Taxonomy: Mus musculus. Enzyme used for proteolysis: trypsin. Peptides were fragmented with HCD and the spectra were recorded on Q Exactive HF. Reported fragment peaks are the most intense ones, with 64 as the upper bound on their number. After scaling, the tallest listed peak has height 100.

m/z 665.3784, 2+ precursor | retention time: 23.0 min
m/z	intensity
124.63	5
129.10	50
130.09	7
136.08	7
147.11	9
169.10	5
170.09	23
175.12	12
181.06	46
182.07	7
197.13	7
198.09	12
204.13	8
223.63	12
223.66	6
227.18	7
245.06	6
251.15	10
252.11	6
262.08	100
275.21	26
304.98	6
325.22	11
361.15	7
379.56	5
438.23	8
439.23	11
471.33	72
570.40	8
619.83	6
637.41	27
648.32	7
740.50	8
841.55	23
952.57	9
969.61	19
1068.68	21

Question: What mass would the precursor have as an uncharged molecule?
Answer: Applying (m/z − 1.00728) × 2 yields 1328.742 Da.

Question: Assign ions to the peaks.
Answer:
m/z 147.11: y1 +K
m/z 275.21: y2 +K
m/z 471.33: y4 +PV
m/z 570.40: y5 +V
m/z 740.50: y7 +AV
m/z 841.55: y8 +T
m/z 969.61: y9 +Q
m/z 1068.68: y10 +V
m/z 262.08: b2 +NM[Oxidation]
m/z 361.15: b3 +V
m/z 129.10: y1-18
m/z 130.09: y1-17
m/z 952.57: y9-17
m/z 198.09: b2-64
m/z 245.06: b2-17
m/z 197.13: internal VP
m/z 325.22: internal PVK

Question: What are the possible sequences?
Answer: NM[Oxidation]VQTAVVPVKK
Confidence in the match: confident, 99%
Alternative assignments: -

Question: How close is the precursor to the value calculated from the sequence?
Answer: The m/z calculates to 665.3816, so the error is -4.8 ppm.

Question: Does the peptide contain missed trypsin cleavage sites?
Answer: Uncut after K11; total 1.

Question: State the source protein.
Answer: Nuclear inhibitor of protein phosphatase 1 (Ppp1r8, Q8R3G1), residues 224 to 235.